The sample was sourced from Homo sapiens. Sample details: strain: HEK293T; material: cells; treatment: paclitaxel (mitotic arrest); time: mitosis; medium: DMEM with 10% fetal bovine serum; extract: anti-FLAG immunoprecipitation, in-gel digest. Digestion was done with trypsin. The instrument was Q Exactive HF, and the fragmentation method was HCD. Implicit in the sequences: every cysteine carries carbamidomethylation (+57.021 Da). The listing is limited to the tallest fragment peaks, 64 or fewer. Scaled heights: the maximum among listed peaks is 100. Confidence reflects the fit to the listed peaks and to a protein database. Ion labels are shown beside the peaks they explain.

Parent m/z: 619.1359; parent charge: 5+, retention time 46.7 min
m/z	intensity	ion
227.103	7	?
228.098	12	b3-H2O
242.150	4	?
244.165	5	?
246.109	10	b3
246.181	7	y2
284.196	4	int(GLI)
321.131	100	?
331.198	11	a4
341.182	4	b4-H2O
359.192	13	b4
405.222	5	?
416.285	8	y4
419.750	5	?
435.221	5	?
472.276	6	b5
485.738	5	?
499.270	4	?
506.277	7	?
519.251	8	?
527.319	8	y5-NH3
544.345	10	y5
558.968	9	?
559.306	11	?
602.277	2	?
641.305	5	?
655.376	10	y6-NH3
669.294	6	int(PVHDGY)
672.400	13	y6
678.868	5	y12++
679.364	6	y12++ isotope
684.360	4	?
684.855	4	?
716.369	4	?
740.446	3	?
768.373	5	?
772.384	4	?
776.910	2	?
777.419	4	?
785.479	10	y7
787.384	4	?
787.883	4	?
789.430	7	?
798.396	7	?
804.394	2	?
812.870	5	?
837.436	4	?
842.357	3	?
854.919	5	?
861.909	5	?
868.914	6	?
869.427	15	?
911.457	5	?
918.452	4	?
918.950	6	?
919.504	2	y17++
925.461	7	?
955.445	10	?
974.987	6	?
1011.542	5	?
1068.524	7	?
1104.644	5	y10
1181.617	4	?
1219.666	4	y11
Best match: STGLILDSGATHTTAIPVHDGYVLQQGIVK
Confidence: 90%
Mods: none | Formula: C137H223N37O44 | Monoisotopic mass: 3090.6350 Da | Matched intensity: 32% | Backbone bonds with an ion: 12 of 29 | Protein: Actin-like protein 6A (ACTL6A, O96019) | Residues: 165-194 | Residues the ladder does not order: S1-G3, L6-T13, T14-V18, G21-V23, G27-I28, V29-K30